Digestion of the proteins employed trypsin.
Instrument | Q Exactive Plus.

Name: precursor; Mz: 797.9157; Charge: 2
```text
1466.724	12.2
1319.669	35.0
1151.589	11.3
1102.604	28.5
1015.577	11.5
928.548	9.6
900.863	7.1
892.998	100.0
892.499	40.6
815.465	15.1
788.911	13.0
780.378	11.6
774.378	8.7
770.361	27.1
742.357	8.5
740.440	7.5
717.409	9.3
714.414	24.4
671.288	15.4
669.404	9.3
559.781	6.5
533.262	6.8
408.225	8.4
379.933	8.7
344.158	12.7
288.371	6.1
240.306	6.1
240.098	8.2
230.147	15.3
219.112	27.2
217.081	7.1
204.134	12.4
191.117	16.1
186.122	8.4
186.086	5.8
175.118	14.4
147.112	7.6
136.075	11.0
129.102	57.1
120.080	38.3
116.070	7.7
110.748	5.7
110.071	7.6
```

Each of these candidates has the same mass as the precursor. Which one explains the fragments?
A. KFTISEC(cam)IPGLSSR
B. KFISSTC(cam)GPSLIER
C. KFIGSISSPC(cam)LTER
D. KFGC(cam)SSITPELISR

Answer: D
Ion matches (b and y): 3 for A, 5 for B, 3 for C and 9 for D.

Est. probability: 99%
Assignments: {"F immonium": 120.080, "y1": 175.118, "y6": 714.414, "b7": 780.378, "parent-H2O^2": 788.911, "y7": 815.465, "y8": 928.548, "y9": 1015.577, "y10": 1102.604, "y12": 1319.669, "y13": 1466.724}